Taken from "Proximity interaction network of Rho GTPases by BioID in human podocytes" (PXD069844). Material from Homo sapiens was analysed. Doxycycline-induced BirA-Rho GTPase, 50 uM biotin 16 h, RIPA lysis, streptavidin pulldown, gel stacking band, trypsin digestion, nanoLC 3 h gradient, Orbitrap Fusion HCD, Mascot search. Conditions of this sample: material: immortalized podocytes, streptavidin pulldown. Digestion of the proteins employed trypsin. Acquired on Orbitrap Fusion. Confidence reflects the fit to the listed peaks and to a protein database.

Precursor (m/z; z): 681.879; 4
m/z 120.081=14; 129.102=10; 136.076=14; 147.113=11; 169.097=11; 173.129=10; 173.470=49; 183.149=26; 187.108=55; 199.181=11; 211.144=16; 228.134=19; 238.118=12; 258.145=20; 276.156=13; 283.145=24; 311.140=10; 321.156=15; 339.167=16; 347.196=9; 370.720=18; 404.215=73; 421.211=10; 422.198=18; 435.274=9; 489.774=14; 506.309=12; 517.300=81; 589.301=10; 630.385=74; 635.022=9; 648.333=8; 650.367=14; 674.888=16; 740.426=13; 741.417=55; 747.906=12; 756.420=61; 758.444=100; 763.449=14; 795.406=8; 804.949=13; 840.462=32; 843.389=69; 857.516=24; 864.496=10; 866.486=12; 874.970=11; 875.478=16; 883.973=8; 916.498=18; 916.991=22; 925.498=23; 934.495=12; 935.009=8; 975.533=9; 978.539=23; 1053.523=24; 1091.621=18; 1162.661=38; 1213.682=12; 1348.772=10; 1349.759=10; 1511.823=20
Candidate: LIAHAGSLTNLAK[Carboxymethyl]YPASTVQILGAEK (prob. 75%)
Observed mass: 2723.487 Da
Identified fragments: 129.102 [y1-H2O], 136.076 [immonium Y], 147.113 [y1], 169.097 [internal-PA], 199.181 [a2], 228.134 [internal-NL], 258.145 [y2-H2O], 276.156 [y2], 347.196 [y3], 370.720 [y7-H2O^2], 404.215 [y4], 421.211 [internal-AK[Carboxymethyl]Y], 435.274 [b4], 489.774 [b10^2], 506.309 [b5], 517.300 [y5], 630.385 [y6], 650.367 [b7], 674.888 [b13^2], 740.426 [y7-H2O], 741.417 [y7-NH3], 747.906 [b14-NH3^2], 756.420 [b14^2], 758.444 [y7], 763.449 [b8], 804.949 [b15^2], 840.462 [b16^2], 857.516 [y8], 864.496 [b9], 874.970 [b17-H2O^2], 875.478 [b17-H2O^2+i], 883.973 [b17^2], 925.498 [b18-H2O^2], 934.495 [b18^2], 975.533 [b19-NH3^2], 978.539 [b10], 1091.621 [b11], 1162.661 [b12], 1213.682 [y12], 1348.772 [b13], 1511.823 [b14]